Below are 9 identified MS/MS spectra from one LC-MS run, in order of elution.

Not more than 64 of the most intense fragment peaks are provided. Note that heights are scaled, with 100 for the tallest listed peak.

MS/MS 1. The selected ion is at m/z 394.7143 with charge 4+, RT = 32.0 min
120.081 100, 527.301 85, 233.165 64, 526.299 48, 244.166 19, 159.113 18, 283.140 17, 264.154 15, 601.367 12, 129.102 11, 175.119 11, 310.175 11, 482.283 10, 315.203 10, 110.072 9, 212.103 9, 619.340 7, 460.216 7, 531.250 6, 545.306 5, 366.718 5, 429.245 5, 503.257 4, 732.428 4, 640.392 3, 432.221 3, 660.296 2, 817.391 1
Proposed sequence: TRDSAEAIIHGLHR
Match confidence: fairly confident
Monoisotopic mass: 1574.8277 Da
Share of listed intensity explained: 16%
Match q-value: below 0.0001
Taxon: Mus musculus
Identified fragments: y1 = 175.12, y4 = 482.28, y5 = 619.34, y5++ = 310.18, y6 = 732.43, y6++ = 366.72, b4 = 460.22, b5 = 531.25, b6 = 660.30, a4 = 432.22, a5 = 503.26, imm H = 110.07

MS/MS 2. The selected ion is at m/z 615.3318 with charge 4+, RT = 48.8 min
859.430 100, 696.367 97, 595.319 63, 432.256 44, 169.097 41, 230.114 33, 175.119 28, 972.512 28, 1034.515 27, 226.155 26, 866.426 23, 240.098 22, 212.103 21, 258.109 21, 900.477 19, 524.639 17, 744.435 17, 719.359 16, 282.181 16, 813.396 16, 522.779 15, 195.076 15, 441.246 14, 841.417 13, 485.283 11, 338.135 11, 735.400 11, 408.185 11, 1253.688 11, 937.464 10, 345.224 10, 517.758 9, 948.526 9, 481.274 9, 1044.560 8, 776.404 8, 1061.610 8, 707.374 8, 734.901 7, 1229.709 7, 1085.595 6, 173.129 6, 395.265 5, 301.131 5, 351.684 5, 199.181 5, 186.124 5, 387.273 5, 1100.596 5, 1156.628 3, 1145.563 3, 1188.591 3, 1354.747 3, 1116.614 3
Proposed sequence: QEPAPKPNNKTPAILYTYSGLR
Match confidence: confident
Monoisotopic mass: 2457.3016 Da
Share of listed intensity explained: 69%
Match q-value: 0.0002
Taxon: Mus musculus
Identified fragments: y1 = 175.12, y3 = 345.22, y4 = 432.26, y5 = 595.32, y6 = 696.37, y7 = 859.43, y8 = 972.51, y9 = 1085.60, y10 = 1156.63, y11 = 1253.69, y12 = 1354.75, b2 = 258.11, y7-H2O = 841.42, b2-H2O = 240.10, b3-NH3 = 338.14, b4-H2O = 408.19, b11-NH3 = 1188.59, b14-H2O++ = 734.90, a2 = 230.11, internal-PA = 169.10, internal-PN = 212.10, internal-PK = 226.16, internal-PAI = 282.18, internal-PAIL = 395.27, internal-NKTP = 441.25, b14-H2O++ isotope = 735.40

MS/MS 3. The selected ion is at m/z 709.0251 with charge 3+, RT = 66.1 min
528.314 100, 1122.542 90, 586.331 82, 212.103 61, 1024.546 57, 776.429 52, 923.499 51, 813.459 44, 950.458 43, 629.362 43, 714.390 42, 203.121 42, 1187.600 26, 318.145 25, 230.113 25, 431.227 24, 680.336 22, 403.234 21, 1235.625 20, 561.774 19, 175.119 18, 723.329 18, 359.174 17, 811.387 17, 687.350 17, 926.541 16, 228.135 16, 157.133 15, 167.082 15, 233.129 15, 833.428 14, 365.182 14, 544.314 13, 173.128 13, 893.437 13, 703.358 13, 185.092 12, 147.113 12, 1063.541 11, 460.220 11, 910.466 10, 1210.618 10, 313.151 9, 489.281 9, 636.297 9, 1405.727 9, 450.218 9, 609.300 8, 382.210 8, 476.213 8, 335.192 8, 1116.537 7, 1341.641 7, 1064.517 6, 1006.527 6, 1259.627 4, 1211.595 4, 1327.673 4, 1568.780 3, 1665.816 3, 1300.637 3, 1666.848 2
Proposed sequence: MVQTPYGIIPDVYEKESR
Match confidence: confident
Monoisotopic mass: 2124.0561 Da
Share of listed intensity explained: 28%
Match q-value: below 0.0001
Taxon: Mus musculus
Identified fragments: y1 = 175.12, y6 = 811.39, y7 = 910.47, y9 = 1122.54, y9++ = 561.77, y10 = 1235.63, y12 = 1405.73, y12++ = 703.36, y13 = 1568.78, y14 = 1665.82, y14++ = 833.43, b3 = 359.17, b4 = 460.22, y7-NH3 = 893.44, y10-H2O++ = 609.30, a2 = 203.12, internal-PYG = 318.15, internal-PYGI = 431.23, internal-PYGII = 544.31
Likely co-fragmented peptide: GTAYTFFTPGNLK/2 at m/z 708.86, with y1 = 147.11, b3 = 230.11, y5 = 528.31, y6 = 629.36, y7 = 776.43, y8 = 923.50, y9 = 1024.55, y10 = 1187.60

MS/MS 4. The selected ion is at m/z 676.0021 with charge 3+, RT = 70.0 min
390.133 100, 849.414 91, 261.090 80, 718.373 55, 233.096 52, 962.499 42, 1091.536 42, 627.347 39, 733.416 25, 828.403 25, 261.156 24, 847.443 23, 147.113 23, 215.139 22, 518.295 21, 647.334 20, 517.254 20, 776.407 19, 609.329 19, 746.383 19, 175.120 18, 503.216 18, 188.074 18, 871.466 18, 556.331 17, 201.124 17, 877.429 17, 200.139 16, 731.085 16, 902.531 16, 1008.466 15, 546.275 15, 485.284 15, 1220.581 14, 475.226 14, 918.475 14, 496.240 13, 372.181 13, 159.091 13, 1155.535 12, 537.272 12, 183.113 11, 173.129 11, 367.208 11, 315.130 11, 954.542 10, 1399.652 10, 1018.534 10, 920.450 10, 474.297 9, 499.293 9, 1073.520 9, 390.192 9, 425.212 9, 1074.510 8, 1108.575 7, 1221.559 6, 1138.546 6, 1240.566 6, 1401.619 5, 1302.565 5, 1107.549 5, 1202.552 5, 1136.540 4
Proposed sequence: KAQDALPFFMMHLGYEK
Match confidence: confident
Monoisotopic mass: 2024.9852 Da
Share of listed intensity explained: 18%
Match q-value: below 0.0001
Taxon: Mus musculus
Identified fragments: y1 = 147.11, y4 = 496.24, y5 = 609.33, y6 = 746.38, y7 = 877.43, y8 = 1008.47, y9 = 1155.54, y11 = 1399.65, b2 = 200.14, b6 = 627.35, b8 = 871.47, b9 = 1018.53, b2-NH3 = 183.11, b4-H2O = 425.21

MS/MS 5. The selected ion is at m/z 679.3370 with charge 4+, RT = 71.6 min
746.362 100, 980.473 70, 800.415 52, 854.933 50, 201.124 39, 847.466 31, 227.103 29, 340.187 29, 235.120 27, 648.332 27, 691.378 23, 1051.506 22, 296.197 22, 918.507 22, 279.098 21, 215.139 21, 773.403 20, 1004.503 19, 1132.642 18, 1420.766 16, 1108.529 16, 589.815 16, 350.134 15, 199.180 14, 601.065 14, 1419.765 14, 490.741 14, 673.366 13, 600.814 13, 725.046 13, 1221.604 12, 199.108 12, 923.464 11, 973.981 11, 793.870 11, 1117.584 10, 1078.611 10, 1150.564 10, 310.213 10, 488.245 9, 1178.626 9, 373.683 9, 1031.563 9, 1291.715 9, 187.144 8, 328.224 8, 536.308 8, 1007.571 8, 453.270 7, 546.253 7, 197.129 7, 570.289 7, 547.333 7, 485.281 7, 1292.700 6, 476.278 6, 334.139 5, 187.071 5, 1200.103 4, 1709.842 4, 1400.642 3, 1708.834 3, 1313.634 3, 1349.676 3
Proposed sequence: KVTSLDELLEGESYVCASNEPFRK
Match confidence: fairly confident
Monoisotopic mass: 2713.3269 Da
Share of listed intensity explained: 7%
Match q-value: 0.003
Taxon: Mus musculus
Identified fragments: y4 = 547.33, y9 = 1051.51, y10 = 1150.56, y11 = 1313.63, y12 = 1400.64, y14++ = 793.87, b7 = 773.40
Likely co-fragmented peptide: ISIPELLTHPYVQIQPHPGSQMAR/4 at m/z 678.86, with b2 = 201.12, y7 = 746.36, y9 = 980.47, y10 = 1108.53, y12 = 1349.68

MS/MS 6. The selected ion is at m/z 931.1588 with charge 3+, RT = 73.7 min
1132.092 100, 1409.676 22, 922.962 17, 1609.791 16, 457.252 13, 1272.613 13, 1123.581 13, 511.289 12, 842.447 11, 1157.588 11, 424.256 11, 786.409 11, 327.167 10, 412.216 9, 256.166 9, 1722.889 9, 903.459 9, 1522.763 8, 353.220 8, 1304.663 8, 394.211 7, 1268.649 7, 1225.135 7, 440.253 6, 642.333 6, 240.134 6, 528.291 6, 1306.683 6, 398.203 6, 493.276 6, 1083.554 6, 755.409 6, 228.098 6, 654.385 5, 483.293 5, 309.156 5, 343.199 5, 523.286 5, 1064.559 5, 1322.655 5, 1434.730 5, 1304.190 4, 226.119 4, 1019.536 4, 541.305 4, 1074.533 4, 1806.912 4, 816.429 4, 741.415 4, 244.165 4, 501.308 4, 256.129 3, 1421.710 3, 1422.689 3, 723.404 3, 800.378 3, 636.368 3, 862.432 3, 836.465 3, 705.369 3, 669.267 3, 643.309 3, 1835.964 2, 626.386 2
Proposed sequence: ALASSVPGATTLLSLHDSEVSLNAPANR
Match confidence: confident
Monoisotopic mass: 2790.4512 Da
Share of listed intensity explained: 62%
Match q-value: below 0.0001
Taxon: Mus musculus
Identified fragments: y4 = 457.25, y5 = 528.29, y6 = 642.33, y7 = 755.41, y8 = 842.45, y11 = 1157.59, y12 = 1272.61, y13 = 1409.68, y14 = 1522.76, y15 = 1609.79, y16 = 1722.89, y17 = 1835.96, y19++ = 1019.54, y21++ = 1083.55, y22++ = 1132.09, y24++ = 1225.14, y25++ = 1268.65, y26++ = 1304.19, b3 = 256.17, b4 = 343.20, b5-H2O = 412.22, b6-H2O = 511.29, b23-H2O++ = 1123.58, internal-PGA = 226.12, internal-APA = 240.13, internal-PGAT = 327.17

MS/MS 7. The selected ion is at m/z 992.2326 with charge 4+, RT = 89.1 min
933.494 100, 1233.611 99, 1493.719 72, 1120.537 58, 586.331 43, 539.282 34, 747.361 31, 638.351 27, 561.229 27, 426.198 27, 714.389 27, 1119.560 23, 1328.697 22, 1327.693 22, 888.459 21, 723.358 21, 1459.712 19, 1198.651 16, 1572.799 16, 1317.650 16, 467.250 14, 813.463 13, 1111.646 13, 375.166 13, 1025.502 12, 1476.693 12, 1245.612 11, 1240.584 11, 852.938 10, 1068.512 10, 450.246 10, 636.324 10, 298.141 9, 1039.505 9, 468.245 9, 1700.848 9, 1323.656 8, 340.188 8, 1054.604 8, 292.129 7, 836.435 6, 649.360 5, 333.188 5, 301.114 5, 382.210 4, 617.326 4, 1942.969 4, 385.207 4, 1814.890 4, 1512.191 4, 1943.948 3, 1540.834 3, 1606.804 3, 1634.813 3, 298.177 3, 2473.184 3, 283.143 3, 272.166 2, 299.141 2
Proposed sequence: TITVRDTMSDLPEIQNGASNSEIPYNGEPLSWFQR
Match confidence: fairly confident
Monoisotopic mass: 3964.8901 Da
Share of listed intensity explained: 58%
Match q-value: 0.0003
Taxon: Mus musculus
Identified fragments: y3 = 450.25, y4 = 636.32, y5 = 723.36, y6 = 836.44, y7 = 933.49, y7++ = 467.25, y9 = 1119.56, y12 = 1493.72, y12++ = 747.36, y13 = 1606.80, b10 = 1120.54, b11 = 1233.61, b13 = 1459.71, b14 = 1572.80, b15 = 1700.85, b16 = 1814.89, b18 = 1942.97, b23 = 2473.18, y12-NH3 = 1476.69, b3-H2O = 298.18, internal-NGE = 301.11, internal-LPE = 340.19, internal-PYN = 375.17, internal-PEIQ = 468.25, internal-PYNGE = 561.23

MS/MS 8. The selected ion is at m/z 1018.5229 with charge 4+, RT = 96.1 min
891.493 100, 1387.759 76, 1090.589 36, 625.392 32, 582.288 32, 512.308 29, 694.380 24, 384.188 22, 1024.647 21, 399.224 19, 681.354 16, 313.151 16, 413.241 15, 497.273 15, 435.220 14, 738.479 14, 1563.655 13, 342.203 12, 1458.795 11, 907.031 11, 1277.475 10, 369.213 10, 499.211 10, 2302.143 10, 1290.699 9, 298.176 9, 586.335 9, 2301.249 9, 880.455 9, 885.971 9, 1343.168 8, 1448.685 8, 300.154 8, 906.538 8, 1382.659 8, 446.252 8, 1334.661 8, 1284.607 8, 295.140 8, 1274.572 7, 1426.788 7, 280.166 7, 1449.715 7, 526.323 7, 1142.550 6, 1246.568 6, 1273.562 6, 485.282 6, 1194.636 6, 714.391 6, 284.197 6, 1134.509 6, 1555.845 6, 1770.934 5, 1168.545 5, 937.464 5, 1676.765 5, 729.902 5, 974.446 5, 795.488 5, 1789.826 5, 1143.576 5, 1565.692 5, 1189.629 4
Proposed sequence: IDLAVLLGKTPSSMENDSSNLDPSQAPSLAQPLVFSNSK
Match confidence: fairly confident
Monoisotopic mass: 4070.0518 Da
Share of listed intensity explained: 74%
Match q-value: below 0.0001
Identified fragments: y4 = 435.22, y5 = 582.29, y6 = 681.35, y8 = 891.49, y8++ = 446.25, y10 = 1090.59, y12 = 1290.70, y13 = 1387.76, y13++ = 694.38, y14 = 1458.80, y14++ = 729.90, y17 = 1770.93, y17++ = 885.97, b3 = 342.20, b4 = 413.24, b5 = 512.31, b6 = 625.39, b7 = 738.48, b8 = 795.49, b10 = 1024.65, b14 = 1426.79, b15 = 1555.85, b22-NH3++ = 1142.55, b27-NH3++ = 1382.66, internal-PSL-H2O = 280.17, internal-LAV = 284.20, internal-PSQ-H2O = 295.14, internal-PSL = 298.18, internal-DLA = 300.15, internal-PSQ = 313.15, internal-APSL = 369.21, internal-PSQA = 384.19, internal-DLAV = 399.22, internal-PSLAQ = 497.27

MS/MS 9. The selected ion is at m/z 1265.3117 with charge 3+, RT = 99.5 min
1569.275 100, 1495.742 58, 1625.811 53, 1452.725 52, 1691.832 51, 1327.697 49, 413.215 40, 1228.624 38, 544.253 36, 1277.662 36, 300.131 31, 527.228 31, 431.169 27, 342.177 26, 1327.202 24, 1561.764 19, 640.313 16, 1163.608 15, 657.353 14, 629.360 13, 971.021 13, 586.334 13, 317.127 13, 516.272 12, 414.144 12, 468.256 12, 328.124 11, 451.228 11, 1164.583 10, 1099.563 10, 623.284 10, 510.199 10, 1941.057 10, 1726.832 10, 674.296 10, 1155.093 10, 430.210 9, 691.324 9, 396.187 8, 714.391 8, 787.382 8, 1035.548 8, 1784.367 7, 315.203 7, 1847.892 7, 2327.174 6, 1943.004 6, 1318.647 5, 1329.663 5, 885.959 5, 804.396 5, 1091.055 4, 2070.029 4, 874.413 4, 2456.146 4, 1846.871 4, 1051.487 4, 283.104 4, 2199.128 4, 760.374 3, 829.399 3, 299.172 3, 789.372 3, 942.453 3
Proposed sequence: INNAMIFSSYVVEQQEGLNAESQTLREILNSAPK
Match confidence: fairly confident
Monoisotopic mass: 3792.8993 Da
Share of listed intensity explained: 65%
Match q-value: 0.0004
Taxon: Mus musculus
Identified fragments: y3 = 315.20, y5 = 516.27, y6 = 629.36, y16++ = 885.96, y18 = 1941.06, y18++ = 971.02, y19++ = 1035.55, y20++ = 1099.56, y21++ = 1163.61, y23++ = 1277.66, y24++ = 1327.20, y27++ = 1495.74, y28++ = 1569.28, y29++ = 1625.81, b3 = 342.18, b4 = 413.22, b5 = 544.25, b7 = 804.40, y20-NH3++ = 1091.06, y21-NH3++ = 1155.09, b4-NH3 = 396.19, b5-NH3 = 527.23, b6-NH3 = 640.31, b7-NH3 = 787.38, b8-NH3 = 874.41, internal-LNA = 299.17, internal-NNA = 300.13, internal-NAM = 317.13, internal-NAMI = 430.21, internal-NNAM = 431.17, y24++ isotope = 1327.70

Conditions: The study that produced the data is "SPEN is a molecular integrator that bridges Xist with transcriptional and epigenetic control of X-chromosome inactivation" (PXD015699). Derived from Mus musculus. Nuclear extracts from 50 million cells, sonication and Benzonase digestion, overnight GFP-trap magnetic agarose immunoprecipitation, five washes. Recorded for this sample: material: nuclear extract; extract: GFP-trap immunoprecipitate. Proteolysis was carried out with trypsin. Which instrument and fragmentation? Q Exactive HF-X and HCD.